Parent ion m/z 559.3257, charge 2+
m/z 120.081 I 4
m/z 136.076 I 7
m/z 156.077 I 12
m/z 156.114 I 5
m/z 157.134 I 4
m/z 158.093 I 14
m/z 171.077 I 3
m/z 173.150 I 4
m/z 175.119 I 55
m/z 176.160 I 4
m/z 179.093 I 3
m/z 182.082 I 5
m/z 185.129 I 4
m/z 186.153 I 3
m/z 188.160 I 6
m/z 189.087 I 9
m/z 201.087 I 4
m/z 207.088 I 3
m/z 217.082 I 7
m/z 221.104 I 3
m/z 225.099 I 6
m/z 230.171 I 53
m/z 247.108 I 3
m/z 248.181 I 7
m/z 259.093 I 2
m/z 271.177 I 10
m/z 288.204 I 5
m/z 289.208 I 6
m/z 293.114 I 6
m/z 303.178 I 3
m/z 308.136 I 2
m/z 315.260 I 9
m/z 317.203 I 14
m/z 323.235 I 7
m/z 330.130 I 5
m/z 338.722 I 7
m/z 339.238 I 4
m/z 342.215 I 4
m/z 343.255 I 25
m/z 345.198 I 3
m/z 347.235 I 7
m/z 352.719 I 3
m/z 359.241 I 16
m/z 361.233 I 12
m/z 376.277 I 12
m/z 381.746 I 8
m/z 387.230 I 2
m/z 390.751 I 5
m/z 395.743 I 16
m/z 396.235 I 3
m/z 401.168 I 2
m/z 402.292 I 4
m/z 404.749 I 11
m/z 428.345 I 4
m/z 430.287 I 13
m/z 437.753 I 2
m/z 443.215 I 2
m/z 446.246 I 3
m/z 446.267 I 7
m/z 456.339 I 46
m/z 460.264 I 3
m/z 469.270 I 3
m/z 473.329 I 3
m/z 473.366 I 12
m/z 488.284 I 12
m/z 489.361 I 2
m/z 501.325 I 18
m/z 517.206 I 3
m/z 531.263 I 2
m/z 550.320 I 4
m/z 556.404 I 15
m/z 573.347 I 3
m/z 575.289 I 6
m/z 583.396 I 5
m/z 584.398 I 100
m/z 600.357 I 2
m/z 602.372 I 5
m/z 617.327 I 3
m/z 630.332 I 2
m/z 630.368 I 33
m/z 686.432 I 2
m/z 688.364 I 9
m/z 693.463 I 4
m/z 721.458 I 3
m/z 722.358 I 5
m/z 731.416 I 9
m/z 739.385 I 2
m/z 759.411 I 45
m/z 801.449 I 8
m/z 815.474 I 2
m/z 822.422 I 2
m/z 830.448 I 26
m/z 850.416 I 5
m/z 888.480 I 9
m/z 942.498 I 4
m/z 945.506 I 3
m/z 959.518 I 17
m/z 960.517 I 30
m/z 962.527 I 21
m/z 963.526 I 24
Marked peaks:
y1	175.119
y2	288.204
y3	359.241
y4	488.284
y5	617.327
y6	688.364
y7	801.449
b1	317.203
b2	430.287
b3	501.325
b4	630.368
b5	759.411
b6	830.448
y1-NH3	158.093
y2-NH3	271.177
y3-NH3	342.215
a1	289.208
a2	402.292
a3	473.329
a4	602.372
a5	731.416
parent-H2O++	550.320
int. AEE	330.130
int. AEEA	401.168
int. LAEE	443.215
whole tag	230.171
Candidate: (tmt)-SLAEEALR [99%]
Modifications: a TMT 6/10/11-plex tag on the N-terminus; Theoretical neutral mass: 1116.6342 Da; Precursor mass error: +2.4 ppm; Share of listed intensity explained: 38%; Cleavages seen: 7 of 7; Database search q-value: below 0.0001; Taxon: Mus musculus; Precursor neutral mass: 1116.637 Da

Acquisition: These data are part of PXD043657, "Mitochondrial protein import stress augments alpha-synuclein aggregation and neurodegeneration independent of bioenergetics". Sample organism: Mus musculus. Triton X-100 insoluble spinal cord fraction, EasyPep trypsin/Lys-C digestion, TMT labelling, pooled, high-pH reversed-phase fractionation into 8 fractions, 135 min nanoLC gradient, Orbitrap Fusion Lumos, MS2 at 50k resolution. Sample details: material: spinal cord, Triton X-100 insoluble fraction; extract: 0.5% Triton X-100 insoluble fraction. Proteolysis was carried out with trypsin. These spectra were measured on Orbitrap Fusion Lumos.